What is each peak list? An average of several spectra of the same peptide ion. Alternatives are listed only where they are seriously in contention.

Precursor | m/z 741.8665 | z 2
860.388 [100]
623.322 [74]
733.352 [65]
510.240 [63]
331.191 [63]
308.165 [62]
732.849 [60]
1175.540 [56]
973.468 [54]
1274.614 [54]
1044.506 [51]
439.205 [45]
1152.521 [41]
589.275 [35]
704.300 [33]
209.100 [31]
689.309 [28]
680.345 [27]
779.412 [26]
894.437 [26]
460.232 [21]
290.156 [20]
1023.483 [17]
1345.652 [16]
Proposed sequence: HAVMAIGVDEEPSK [near certain]
Molecular formula: C63H103N17O22S
Calculated monoisotopic mass: 1481.7184 Da
Matched intensity: 97%
Explained peaks: y8 (860.39), b6 (623.32), precursor-NH3++ (733.35), b5 (510.24), y3 (331.19), b3 (308.17), precursor-H2O++ (732.85), y11 (1175.54), y9 (973.47), y12 (1274.61), y10 (1044.51), b4 (439.21), b11 (1152.52), y5 (589.28), y6 (704.30), b2 (209.10), b7 (680.35), b8 (779.41), b9 (894.44), y4 (460.23), b3-H2O (290.16), b10 (1023.48), y13 (1345.65)

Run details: The material is from Zea mays. The spectra were recorded with CID fragmentation.